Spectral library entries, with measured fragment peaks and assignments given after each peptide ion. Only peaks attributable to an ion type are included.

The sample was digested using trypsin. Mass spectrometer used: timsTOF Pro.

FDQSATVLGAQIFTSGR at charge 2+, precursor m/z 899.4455
391.16 19 b3+
460.17 23 b4-H2O+
531.21 29 b5-H2O+
549.22 16 b5+
567.28 26 y5+
650.28 32 b6+
731.32 35 b7-H2O+
749.34 59 b7+
808.44 67 y7+
862.42 23 b8+
879.46 43 y8+
901.42 28 b9-H2O+
936.48 100 y9+
1049.57 90 y10+
1249.67 21 y12+
Conf.: almost certain

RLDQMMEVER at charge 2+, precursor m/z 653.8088
253.16 5 b2-NH3+
287.13 12 y2-NH3+
368.19 14 b3-NH3+
385.22 48 b3+
392.13 5 int MME
403.23 26 y3+
513.28 13 b4+
627.27 9 b5-NH3+
644.31 26 b5+
645.30 89 prec-NH3++
645.80 100 prec-NH3++ isotope
663.31 9 y5+
775.35 11 b6+
794.35 7 y6+
887.37 10 b7-NH3+
904.39 50 b7+
922.40 43 y7+
975.47 8 a8+
1003.46 14 b8+
1037.43 12 y8+
1132.50 19 b9+
1150.51 12 y9+
Conf.: almost certain

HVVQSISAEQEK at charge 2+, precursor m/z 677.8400
209.14 13 a2+
237.13 37 b2+
258.14 6 y2-H2O+
276.15 8 y2+
288.12 4 int SAE
311.13 3 int AEQ-H2O
318.19 29 b3-H2O+
329.14 3 int AEQ
332.69 3 b6++
336.20 29 b3+
367.20 3 b7-H2O++
386.20 13 y3-H2O+
387.15 3 int EQE
387.19 12 y3-NH3+
404.21 16 y3+
436.26 8 a4+
464.26 17 b4+
476.24 5 b9++
501.24 4 y9-H2O++
515.24 4 y4-H2O+
534.26 6 b5-NH3+
551.29 12 b5+
604.29 21 y5+
646.36 16 b6-H2O+
664.37 14 b6+
668.84 7 prec-H2O++
669.34 16 prec-NH3++
673.30 4 y6-H2O+
674.29 5 y6-NH3+
691.32 40 y6+
733.39 8 b7-H2O+
751.40 16 b7+
804.41 26 y7+
822.44 12 b8+
891.43 32 y8+
951.47 18 b9+
1002.47 15 y9-NH3+
1019.49 31 y9+
1079.54 7 b10+
1100.54 3 y10-H2O+
1118.56 100 y10+
1208.57 5 b11+
1217.63 15 y11+
Conf.: almost certain

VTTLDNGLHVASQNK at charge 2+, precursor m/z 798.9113
372.18 29 y3-NH3+
389.22 24 y3+
400.18 23 int LDNG
476.24 45 y4+
530.28 30 b5+
534.28 29 y10++
547.28 93 y5+
561.29 27 b11++
629.33 33 y6-NH3+
639.82 34 y12-NH3++
646.35 71 y6+
689.85 26 y13-H2O++
698.85 44 y13++
740.88 33 y14-NH3++
749.37 62 y14++
783.40 100 y7+
789.91 89 prec-H2O++
790.39 61 prec-NH3++
814.41 22 b8+
953.50 37 y9+
1050.53 57 y10-NH3+
1050.56 21 b10+
1067.54 46 y10+
1191.59 26 b12-NH3+
1396.69 27 y13+
Conf.: almost certain